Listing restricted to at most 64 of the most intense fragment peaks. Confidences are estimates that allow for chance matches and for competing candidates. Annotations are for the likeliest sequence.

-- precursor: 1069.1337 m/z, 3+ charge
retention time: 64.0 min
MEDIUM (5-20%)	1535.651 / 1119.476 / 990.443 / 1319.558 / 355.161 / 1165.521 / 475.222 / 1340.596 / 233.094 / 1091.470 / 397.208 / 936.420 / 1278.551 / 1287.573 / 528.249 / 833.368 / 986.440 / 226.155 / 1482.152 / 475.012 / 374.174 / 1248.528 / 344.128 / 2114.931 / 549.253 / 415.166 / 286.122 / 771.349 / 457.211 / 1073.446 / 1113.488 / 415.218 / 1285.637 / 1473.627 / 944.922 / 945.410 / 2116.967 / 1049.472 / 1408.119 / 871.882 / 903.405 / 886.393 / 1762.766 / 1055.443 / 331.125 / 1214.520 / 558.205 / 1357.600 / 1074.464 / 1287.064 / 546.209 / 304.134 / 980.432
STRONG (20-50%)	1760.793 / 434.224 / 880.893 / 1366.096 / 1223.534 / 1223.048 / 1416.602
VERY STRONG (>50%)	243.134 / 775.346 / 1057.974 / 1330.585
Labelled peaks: y4 = 434.22, y5 +D = 549.25, y7 +PE = 775.35, y8 +Q = 903.41, y9 +S = 990.44, y10 +E = 1119.48, y11 +E = 1248.53, y12 +A = 1319.56, y14 +SE = 1535.65, y16 +PK = 1760.79, y16(2+) = 880.89, y17(2+) +Q = 944.92, y19 +PE = 2114.93, y19(2+) = 1057.97, y21(2+) +SQ = 1165.52, y22(2+) +D = 1223.05, y23(2+) +Q = 1287.06, y24(2+) +S = 1330.59, y25(2+) +A = 1366.10, y26(2+) +T = 1416.60, y27(2+) +M = 1482.15, b2 +LE = 243.13, b3 +M = 374.17, b4 +T = 475.22, b10 = 1091.47, y8-NH3 = 886.39, y16-H2O(2+) = 871.88, y17-NH3(2+) = 936.42, y19-NH3(2+) = 1049.47, y20-NH3(2+) = 1113.49, y22-NH3(2+) = 1214.52, y23-NH3(2+) = 1278.55, y25-NH3(2+) = 1357.60, y26-NH3(2+) = 1408.12, y27-NH3(2+) = 1473.63, b4-H2O = 457.21, b5-H2O = 528.25, b9-H2O = 945.41, b10-H2O = 1073.45, int PK = 226.16, int MT = 233.09, int MTA-H2O = 286.12, int MTA = 304.13, int SQD = 331.13, int QPE = 355.16, int PEDSE = 558.21, y23(2+) isotope = 1287.57
Proposed sequence: LEMTASQDSQPEQPKSEAEESQPEDSEAK (confidence 0.99)
Modified residues: none | Molecular formula: C129H205N35O58S | Precursor error: -3.0 ppm | Share of listed intensity explained: 83% | Backbone bonds with an ion: 19 of 28 | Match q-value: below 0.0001

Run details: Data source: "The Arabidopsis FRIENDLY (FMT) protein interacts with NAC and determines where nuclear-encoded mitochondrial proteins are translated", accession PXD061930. This one is from Arabidopsis thaliana. Conditions of this sample: material: seedlings; time: 8 days growth, 6 h biotin labelling; medium: liquid medium; extract: streptavidin-purified biotinylated proteins, on-bead trypsin digest. Peptides were produced with trypsin as the protease. Acquisition was done on Q Exactive Plus.